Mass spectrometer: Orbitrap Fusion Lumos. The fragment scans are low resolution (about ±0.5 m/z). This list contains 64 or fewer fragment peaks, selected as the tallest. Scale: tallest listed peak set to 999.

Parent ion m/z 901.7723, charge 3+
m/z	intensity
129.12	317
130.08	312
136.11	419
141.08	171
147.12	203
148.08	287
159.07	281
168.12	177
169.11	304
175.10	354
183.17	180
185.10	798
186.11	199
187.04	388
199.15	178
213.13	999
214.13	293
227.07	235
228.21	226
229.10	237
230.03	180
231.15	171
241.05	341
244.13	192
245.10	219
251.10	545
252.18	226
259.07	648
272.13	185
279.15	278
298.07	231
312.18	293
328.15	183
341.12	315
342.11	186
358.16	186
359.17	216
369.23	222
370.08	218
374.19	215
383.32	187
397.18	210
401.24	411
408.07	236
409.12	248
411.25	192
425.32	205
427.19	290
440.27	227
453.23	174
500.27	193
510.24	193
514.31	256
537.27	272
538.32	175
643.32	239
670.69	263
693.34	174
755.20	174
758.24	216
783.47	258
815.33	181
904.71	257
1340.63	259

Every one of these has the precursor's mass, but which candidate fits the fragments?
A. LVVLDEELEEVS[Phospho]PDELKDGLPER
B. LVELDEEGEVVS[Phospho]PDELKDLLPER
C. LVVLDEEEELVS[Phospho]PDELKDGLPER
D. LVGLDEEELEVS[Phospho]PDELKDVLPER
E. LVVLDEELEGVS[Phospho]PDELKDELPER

E, peptide LVVLDEELEGVS[Phospho]PDELKDELPER. Matched b and y ions stand at 7 for A, 5 for B, 7 for C, 5 for D and 11 for E.

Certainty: 0.99
Ions assigned:
- 213.13: b_2
- 185.10: a_2
- 401.24: y_3
- 175.10: y_1
- 312.18: b_3
- 670.69: y_11++
- 1340.63: y_11
- 783.47: y_14-H3PO4++
- 904.71: y_16-H3PO4++
- 514.31: y_4
- 643.32: y_5
- 758.24: y_6
- 425.32: b_4
- 500.27: y_8++